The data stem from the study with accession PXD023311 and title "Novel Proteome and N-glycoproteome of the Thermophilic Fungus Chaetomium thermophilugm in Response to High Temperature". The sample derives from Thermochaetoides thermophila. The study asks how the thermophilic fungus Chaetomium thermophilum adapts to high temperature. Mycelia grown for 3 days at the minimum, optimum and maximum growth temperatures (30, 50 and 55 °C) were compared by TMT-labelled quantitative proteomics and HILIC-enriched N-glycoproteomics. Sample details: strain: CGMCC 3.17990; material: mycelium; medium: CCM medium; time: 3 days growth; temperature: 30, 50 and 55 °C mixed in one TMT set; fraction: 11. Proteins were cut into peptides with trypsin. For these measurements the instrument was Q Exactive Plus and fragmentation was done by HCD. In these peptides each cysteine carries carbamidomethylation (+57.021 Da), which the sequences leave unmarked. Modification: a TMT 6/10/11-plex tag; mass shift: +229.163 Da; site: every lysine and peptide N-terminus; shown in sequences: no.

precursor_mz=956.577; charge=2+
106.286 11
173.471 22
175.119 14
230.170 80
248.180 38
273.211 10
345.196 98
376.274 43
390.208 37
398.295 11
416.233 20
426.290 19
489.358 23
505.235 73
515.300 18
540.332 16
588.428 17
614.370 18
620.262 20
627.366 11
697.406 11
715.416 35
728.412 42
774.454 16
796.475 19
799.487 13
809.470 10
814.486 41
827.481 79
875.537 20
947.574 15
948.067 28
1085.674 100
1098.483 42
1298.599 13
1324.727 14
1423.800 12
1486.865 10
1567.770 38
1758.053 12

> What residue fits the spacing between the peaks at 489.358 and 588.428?
The observed gap, 99.070, agrees with the residue mass of valine (V), 99.068.

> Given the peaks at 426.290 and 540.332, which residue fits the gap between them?
A residue mass of 114.043, that of asparagine (N), matches the observed gap of 114.042.

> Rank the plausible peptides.
PVNSTVPISAEVLK
Match confidence: 99%

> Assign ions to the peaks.
1085.674: y8
230.170: cleaved tag
827.481: b6
376.274: y1
728.412: b5
948.067: parent-NH3 2+
489.358: y2
875.537: y6
426.290: b2
588.428: y3
540.332: b3
947.574: parent-H2O 2+
1324.727: b11
799.487: a6
1423.800: b12
398.295: a2
627.366: b4
1486.865: y12
809.470: b6-H2O

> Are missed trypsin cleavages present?
None were missed.

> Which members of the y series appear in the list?
y1, y2, y3, y6, y8 and y12.

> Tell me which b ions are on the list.
b2, b3, b4, b5, b6, b11 and b12.